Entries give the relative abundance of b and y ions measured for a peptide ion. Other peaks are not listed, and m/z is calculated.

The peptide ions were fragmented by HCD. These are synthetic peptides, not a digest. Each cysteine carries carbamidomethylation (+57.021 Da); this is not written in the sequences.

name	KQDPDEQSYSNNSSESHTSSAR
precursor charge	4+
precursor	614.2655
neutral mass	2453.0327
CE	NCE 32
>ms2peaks
[682.295,100] y13++
[584.267,44] b5
[713.310,37] b6
[372.188,34] b3
[745.359,34] y7
[521.268,34] y5
[581.758,33] y11++
[961.433,33] y9
[524.736,31] y10++
[638.779,29] y12++
[807.343,28] y15++
[763.827,26] y14++
[1048.465,26] y10
[928.401,25] b8
[658.327,24] y6
[420.220,22] y4
[874.401,21] y8
[841.369,19] b7
[481.220,13] y9++
[373.183,12] y7++
[1162.508,11] y11
[175.119,10] y1
[357.159,10] b6++
[329.667,9] y6++
[464.704,8] b8++
[333.188,7] y3
[257.161,5] b2
[246.156,4] y2
[1276.551,4] y12
[437.704,4] y8++
[1363.583,3] y13
[292.637,3] b5++
[589.752,3] b10++
[1091.464,3] b9
[1178.496,3] b10
[790.827,3] b14++

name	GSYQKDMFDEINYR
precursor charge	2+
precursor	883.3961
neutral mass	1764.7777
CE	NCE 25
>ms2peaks
[1202.515,100] y9
[1330.610,47] y10
[694.352,36] y5
[1087.488,35] y8
[956.447,35] y7
[811.369,32] y12++
[665.808,27] y10++
[729.838,25] y11++
[679.305,21] b6
[809.379,21] y6
[1072.440,21] b9
[436.183,20] b4
[810.345,19] b7
[452.225,17] y3
[565.309,14] y4
[854.885,11] y13++
[308.124,8] b3
[175.119,7] y1
[1314.567,7] b11
[1458.668,7] y11
[338.182,7] y2
[564.278,7] b5
[1201.483,6] b10
[1591.673,4] b13
[1428.610,4] b12

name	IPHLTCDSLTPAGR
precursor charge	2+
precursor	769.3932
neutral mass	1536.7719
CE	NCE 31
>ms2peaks
[664.325,100] y12++
[1077.499,65] y10
[712.851,64] y13++
[175.119,39] y1
[1190.583,39] y11
[701.394,25] y7
[976.452,24] y9
[501.278,14] y5
[348.203,13] b3
[1327.642,12] y12
[400.230,10] y4

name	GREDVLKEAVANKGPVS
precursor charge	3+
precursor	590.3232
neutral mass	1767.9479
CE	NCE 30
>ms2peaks
[670.352,100] b6
[464.248,52] b8++
[672.367,52] y7
[499.767,51] b9++
[557.268,33] b5
[771.436,30] y8
[798.447,24] b7
[549.301,24] b10++
[458.199,23] b4
[842.473,23] y9
[550.309,17] y11++
[601.330,16] y6
[971.516,14] y10
[705.889,12] b13++
[487.287,12] y5
[106.050,12] y1
[734.399,12] b14++
[359.193,9] y4
[641.841,8] b12++
[302.171,8] y3
[584.820,7] b11++
[832.460,6] b16++
[399.727,4] b7++
[927.489,4] b8
[343.172,2] b3
[205.118,2] y2

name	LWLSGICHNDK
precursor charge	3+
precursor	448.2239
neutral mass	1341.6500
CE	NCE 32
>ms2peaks
[930.410,100] y8
[465.709,78] y8++
[673.272,72] y5
[843.378,51] y7
[300.171,46] b2
[513.242,39] y4
[422.193,34] y7++
[522.251,26] y9++
[376.183,24] y3
[147.113,19] y1
[786.356,16] y6
[1043.494,11] y9
[337.140,11] y5++
[262.140,8] y2
[393.682,4] y6++
[615.290,2] y10++

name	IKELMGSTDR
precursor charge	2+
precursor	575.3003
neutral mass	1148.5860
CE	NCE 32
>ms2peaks
[908.414,100] y8
[518.758,72] y9++
[779.372,42] y7
[666.288,38] y6
[535.247,33] y5
[371.229,21] b3
[242.186,21] b2
[175.119,20] y1
[478.226,4] y4
[615.353,3] b5
[484.313,3] b4
[975.482,2] b9
[391.194,2] y3
[268.127,1] y5++

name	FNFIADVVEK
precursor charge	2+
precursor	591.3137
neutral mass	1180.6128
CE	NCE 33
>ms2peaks
[262.119,100] b2
[660.356,63] y6
[920.509,29] y8
[773.440,28] y7
[409.187,22] b3
[375.224,20] y3
[276.155,18] y2
[474.292,17] y4
[589.319,12] y5
[147.113,6] y1
[1034.552,6] y9
[522.271,1] b4
[460.758,1] y8++
[387.224,1] y7++
[708.335,1] b6
[807.404,1] b7
[593.308,1] b5

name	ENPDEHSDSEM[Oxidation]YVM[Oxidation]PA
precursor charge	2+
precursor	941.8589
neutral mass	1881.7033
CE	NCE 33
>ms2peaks
[187.108,100] y2
[334.143,32] y3
[644.225,18] b11++
[1287.443,13] b11
[1140.408,9] b10
[1450.506,8] b12
[722.274,7] b6
[725.757,7] b12++
[244.093,6] b2
[1549.575,6] b13
[924.333,5] b8
[1011.365,5] b9
[570.707,5] b10++
[809.306,4] b7
[897.335,4] b15++
[1696.610,2] b14
[585.215,2] b5
[456.173,1] b4